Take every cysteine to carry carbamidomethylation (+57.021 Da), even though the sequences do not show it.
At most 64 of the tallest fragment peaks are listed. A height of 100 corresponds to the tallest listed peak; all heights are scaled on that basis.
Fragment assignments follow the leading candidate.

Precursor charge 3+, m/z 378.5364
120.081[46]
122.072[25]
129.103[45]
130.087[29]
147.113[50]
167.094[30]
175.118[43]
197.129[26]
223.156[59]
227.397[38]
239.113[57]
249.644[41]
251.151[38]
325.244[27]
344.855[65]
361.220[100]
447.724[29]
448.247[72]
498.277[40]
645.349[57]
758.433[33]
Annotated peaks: 175.118 (y1); 361.220 (y3); 498.277 (y4); 249.644 (y4(2+)); 645.349 (y5); 758.433 (y6); 448.247 (y7(2+)); 344.855 (y8(3+)); 239.113 (b2); 223.156 (int HL-28); 251.151 (int HL); 120.081 (Imm-F)
Possible identities: {"THHLFHSVR": "confident, 99%"}
PTMs: none | Monoisotopic mass: 1132.5890 Da | Matched intensity: 69% | From protein: Protein InaA (inaA, P27294) | Residues: 50-58 | Taxon: Escherichia coli

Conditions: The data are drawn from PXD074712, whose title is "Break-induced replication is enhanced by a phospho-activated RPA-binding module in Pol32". The study covers Escherichia coli and Saccharomyces cerevisiae. Sample conditions: material: recombinant Trx-Pol32 RBM (aa 248-264) fusion protein expressed in E. coli; treatment: in vitro kinase reaction with TAP-tagged Cdc5. The sample was digested using trypsin. How were the spectra acquired? On Orbitrap Exploris 480, using HCD.